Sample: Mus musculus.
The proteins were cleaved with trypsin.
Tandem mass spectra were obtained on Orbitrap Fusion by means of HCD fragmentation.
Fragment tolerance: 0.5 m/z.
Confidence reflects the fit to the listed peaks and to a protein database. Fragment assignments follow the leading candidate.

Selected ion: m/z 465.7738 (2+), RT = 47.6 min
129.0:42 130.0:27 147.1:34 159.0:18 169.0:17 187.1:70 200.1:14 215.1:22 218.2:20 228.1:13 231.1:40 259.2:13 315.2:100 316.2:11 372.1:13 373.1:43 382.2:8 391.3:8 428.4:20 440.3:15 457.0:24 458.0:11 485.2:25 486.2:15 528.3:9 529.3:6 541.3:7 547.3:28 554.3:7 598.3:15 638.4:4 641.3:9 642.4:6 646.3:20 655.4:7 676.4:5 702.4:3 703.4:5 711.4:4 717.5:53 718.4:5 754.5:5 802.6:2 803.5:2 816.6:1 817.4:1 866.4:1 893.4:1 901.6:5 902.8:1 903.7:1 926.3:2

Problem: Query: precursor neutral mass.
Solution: 929.533 Da, which is the difference m/z − 1.00728 multiplied by 2.

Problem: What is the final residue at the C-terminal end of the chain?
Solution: Lysine (K)

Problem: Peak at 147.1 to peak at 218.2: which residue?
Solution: The gap amounts to 71.1; the matching residue is alanine (A) at residue mass 71.0.

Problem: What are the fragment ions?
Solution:
y(1) 147.1
y(2) 218.2
y(3) 315.2
y(4) 428.4
y(4) 2+ 215.1
y(5) 541.3
y(6) 655.4
y(1)-H2O 129.0
y(2)-H2O 200.1
y(6)-NH3 638.4
b(2)-NH3 259.2
b(3)-H2O 372.1
b(3)-NH3 373.1
b(4)-H2O 485.2
b(5)-H2O 598.3
p-H2O 2+ 457.0

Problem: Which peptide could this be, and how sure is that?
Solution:
1. QFNLIPAK, 0.99